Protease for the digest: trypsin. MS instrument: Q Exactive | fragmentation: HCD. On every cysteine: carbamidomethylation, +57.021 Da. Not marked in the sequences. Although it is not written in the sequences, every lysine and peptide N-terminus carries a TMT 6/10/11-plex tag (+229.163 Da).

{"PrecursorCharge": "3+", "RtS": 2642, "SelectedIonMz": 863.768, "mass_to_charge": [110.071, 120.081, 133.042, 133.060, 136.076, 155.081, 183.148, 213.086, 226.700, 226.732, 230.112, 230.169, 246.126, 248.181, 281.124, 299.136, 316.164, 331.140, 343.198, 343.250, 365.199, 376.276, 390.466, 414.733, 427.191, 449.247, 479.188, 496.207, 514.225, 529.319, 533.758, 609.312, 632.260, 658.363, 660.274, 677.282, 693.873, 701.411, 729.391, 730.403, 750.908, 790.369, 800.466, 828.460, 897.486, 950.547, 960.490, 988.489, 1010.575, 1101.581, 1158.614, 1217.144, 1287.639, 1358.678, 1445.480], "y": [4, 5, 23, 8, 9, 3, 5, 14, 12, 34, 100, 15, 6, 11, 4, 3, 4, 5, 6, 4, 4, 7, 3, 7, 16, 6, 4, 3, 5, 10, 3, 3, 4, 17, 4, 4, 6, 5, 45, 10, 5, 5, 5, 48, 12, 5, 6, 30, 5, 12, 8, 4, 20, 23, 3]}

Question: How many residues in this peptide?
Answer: Peptide length = 22 residues.

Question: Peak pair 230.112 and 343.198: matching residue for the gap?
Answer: The separation is 113.086, consistent with leucine or isoleucine (L/I) at residue mass 113.084.

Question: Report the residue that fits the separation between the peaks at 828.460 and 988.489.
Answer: Peak-to-peak difference 160.029; matches cysteine (C) with carbamidomethylation, residue mass 160.031.

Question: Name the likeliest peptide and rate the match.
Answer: {"LADEAVCIGEAPSNQSYLVIPN": "near certain"}

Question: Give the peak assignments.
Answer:
133.060 → y1
230.112 → y2
343.198 → y3
343.250 → b1
529.319 → b3
658.363 → b4
729.391 → b5
828.460 → b6
988.489 → b7
1101.581 → b8
1158.614 → b9
1287.639 → b10
1358.678 → b11
213.086 → y2-NH3
800.466 → a6
960.490 → a7
281.124 → int PSN-H2O
299.136 → int PSN
331.140 → int AVC
427.191 → int PSNQ
514.225 → int PSNQS
677.282 → int PSNQSY
133.042 → imm(C(cam))
136.076 → imm(Y)
230.169 → whole tag
730.403 → b5 13C